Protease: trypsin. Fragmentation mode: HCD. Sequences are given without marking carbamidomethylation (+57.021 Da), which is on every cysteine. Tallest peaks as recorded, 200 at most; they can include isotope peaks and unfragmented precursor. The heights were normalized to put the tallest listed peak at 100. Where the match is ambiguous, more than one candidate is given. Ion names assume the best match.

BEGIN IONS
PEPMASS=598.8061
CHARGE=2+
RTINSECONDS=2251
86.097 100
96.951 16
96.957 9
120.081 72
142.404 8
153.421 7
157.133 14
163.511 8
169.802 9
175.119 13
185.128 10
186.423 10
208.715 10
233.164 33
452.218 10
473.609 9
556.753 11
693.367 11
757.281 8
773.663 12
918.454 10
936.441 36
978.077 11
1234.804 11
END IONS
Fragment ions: 175.119 y1, 452.218 y3, 693.367 y5, 936.441 y7, 918.454 y7-H2O, 233.164 a2, 86.097 imm(L/I), 120.081 imm(F)
Peptide call: LFENLQNYR
Estimated probability: 50%
Also possible: IFENLQNYR 50%
Leucine and isoleucine cannot be told apart here.
Precursor neutral mass: 1195.598 Da